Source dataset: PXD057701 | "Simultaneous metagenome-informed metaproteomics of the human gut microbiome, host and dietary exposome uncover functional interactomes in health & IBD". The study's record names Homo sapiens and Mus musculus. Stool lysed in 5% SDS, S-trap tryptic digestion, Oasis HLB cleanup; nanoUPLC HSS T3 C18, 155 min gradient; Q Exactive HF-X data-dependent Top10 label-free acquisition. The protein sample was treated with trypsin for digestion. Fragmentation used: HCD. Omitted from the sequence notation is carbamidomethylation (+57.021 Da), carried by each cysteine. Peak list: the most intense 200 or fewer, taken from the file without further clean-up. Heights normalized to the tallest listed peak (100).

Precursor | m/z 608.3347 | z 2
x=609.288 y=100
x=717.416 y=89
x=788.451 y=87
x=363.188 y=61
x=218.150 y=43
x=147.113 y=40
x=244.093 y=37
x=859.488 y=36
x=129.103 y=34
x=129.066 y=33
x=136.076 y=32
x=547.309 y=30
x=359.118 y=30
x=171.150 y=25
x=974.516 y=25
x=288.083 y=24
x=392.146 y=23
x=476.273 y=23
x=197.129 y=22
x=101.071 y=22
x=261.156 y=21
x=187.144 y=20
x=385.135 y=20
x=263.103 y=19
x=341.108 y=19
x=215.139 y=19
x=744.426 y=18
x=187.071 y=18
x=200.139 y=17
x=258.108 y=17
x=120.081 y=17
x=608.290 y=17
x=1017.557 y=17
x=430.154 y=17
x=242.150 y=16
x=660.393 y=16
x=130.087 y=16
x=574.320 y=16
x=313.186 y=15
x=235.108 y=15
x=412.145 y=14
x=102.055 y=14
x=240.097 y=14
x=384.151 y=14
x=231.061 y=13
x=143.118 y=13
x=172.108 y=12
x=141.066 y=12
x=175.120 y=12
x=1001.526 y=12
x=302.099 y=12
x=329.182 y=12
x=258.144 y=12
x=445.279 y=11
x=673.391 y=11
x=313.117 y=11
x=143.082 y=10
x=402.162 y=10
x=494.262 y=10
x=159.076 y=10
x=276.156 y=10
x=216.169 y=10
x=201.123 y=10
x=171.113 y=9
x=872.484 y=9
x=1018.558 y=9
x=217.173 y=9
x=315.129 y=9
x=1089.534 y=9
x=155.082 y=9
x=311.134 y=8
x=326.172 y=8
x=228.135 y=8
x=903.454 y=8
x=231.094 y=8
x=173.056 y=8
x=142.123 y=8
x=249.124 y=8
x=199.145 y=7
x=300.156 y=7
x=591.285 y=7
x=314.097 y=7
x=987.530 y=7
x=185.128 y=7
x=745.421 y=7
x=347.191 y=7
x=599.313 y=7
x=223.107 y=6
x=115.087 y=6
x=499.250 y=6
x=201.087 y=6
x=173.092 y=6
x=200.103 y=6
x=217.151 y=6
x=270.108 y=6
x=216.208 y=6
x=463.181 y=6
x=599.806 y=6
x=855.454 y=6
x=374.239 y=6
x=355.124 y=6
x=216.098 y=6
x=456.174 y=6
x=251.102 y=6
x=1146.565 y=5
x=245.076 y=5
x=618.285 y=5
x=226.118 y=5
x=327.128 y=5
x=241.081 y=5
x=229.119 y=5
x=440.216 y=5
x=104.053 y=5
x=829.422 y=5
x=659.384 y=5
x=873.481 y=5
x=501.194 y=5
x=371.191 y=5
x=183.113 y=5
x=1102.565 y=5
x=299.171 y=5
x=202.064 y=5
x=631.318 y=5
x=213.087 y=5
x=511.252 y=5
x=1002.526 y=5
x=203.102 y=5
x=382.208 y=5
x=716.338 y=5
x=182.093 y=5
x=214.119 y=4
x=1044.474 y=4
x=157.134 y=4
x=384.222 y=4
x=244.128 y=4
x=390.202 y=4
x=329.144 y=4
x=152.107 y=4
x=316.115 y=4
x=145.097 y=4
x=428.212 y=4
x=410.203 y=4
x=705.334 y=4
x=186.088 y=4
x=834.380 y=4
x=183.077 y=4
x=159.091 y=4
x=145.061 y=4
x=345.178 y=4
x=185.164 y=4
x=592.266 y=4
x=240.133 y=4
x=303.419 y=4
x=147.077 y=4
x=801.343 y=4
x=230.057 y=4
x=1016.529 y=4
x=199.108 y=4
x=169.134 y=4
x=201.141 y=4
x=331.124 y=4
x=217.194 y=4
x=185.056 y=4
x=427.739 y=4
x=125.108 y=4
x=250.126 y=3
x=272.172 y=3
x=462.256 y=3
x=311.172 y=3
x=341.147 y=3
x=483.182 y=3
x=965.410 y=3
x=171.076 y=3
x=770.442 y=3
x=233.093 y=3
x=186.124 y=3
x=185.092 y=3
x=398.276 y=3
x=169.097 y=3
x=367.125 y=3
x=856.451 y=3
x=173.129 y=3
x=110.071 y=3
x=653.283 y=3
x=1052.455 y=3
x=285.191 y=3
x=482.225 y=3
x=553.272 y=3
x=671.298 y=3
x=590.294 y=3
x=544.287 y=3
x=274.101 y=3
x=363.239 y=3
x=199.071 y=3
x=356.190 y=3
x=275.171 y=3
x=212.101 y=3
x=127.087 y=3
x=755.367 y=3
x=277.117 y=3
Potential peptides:
1) LTEQAVEAINK | good
Modifications: none
Molecular formula: C52H90N14O19
Theoretical neutral mass: 1214.6507 Da
Precursor mass error: +3.4 ppm
Matched intensity: 16%
From protein: Serine/threonine-protein phosphatase CPPED1 (Cpped1, Q8BFS6)
Organism: Mus musculus
Neutral mass: 1214.655 Da
Stretches of unproven order: none
Peak identities: immonium Q 101.071; immonium E 102.055; y1-H2O 129.103; y1-NH3 130.087; y1 147.113; a2 187.144; b2-H2O 197.129; b2 215.139; y2-NH3 244.128; y2 261.156; b3-H2O 326.172; y3 374.239; y8-H2O^2 427.739; y4 445.279; y5 574.320; y6 673.391; y7 744.426; y8-NH3 855.454; y8-NH3 isotope 856.451; y8 872.484; y8 isotope 873.481; y9 1001.526; y9 isotope 1002.526; y10 1102.565